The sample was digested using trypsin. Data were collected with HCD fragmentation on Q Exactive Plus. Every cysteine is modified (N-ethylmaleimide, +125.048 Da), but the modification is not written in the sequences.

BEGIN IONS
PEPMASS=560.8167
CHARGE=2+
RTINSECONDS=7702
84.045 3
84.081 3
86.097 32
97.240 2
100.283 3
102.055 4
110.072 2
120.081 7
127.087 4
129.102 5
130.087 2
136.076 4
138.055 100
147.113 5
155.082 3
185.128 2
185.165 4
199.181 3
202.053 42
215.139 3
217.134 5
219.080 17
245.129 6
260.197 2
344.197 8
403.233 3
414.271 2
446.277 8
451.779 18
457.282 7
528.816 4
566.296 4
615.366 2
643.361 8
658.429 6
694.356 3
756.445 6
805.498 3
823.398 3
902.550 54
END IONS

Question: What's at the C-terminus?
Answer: It is lysine (K).

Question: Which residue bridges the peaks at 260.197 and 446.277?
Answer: The difference is 186.080, which corresponds to tryptophan (W), residue mass 186.079.

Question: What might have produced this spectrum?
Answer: AM[Oxidation]PFVLWLK - 0.99

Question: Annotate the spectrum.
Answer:
mz,ion
147.113,y1
260.197,y2
446.277,y3
658.429,y5
805.498,y6
902.550,y7
451.779,y7^2
219.080,b2
129.102,y1-18
130.087,y1-17
155.082,b2-64
528.816,parent-64^2
344.197,int. PFV
457.282,int. PFVL
643.361,int. PFVLW
756.445,int. PFVLWL
84.081,imm(K-17)
86.097,imm(L/I)
120.081,imm(F)

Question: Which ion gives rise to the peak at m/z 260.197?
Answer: m/z 260.197, ion y2, the last 2 residues (LK), charge 1+.

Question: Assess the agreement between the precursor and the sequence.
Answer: The theoretical value, m/z 560.8148, yields a relative error of +3.4 ppm.